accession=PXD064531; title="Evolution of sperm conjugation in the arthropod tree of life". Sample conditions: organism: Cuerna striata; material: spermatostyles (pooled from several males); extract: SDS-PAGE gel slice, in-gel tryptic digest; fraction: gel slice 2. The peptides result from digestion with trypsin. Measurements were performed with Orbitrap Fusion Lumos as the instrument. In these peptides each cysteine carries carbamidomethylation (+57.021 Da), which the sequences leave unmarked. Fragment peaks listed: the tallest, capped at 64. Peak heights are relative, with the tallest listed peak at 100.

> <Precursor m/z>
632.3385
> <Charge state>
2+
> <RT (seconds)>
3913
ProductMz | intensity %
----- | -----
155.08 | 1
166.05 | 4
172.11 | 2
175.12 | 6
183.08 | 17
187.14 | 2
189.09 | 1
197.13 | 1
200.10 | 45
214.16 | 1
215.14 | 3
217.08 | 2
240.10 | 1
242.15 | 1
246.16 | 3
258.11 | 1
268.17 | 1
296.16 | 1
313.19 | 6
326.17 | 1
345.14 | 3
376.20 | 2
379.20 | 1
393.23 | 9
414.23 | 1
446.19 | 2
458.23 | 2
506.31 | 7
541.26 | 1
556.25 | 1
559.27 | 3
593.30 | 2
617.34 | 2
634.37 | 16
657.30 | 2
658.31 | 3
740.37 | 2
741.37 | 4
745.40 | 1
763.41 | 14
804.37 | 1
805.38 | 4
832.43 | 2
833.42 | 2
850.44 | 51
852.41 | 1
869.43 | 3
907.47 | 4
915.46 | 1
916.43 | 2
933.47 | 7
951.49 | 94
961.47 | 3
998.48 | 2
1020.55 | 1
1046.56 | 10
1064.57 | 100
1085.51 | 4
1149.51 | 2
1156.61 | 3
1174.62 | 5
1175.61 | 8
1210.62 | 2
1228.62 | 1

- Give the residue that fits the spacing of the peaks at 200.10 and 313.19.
  The peaks are 113.09 apart, matching leucine or isoleucine (L/I) with residue mass 113.08.

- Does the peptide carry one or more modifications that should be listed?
  The answer is no.

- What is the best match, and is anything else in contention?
  AQLTSEQIFAR (prob. 0.99)

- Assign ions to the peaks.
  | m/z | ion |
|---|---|
| 175.12 | y1 |
| 246.16 | y2 |
| 393.23 | y3 |
| 506.31 | y4 |
| 634.37 | y5 |
| 763.41 | y6 |
| 850.44 | y7 |
| 951.49 | y8 |
| 1064.57 | y9 |
| 200.10 | b2 |
| 313.19 | b3 |
| 414.23 | b4 |
| 376.20 | y3-17 |
| 617.34 | y5-17 |
| 745.40 | y6-18 |
| 832.43 | y7-18 |
| 833.42 | y7-17 |
| 1046.56 | y9-18 |
| 1174.62 | y10-18 |
| 1175.61 | y10-17 |
| 183.08 | b2-17 |
| 296.16 | b3-17 |
| 172.11 | a2 |
| 187.14 | internal LT-28 |
| 189.09 | internal TS |
| 197.13 | internal LT-18 |
| 214.16 | internal QL-28 |
| 215.14 | internal LT |
| 217.08 | internal SE |
| 240.10 | internal EQ-18 |
| 242.15 | internal QL |
| 258.11 | internal EQ |
| 345.14 | internal SEQ |
| 446.19 | internal TSEQ |
Another precursor seems to contribute: ISEQFTSM(+15.99)FR, charge 2, m/z 631.30; its peaks: b4 458.23, y4 556.25, y5 657.30, y6 804.37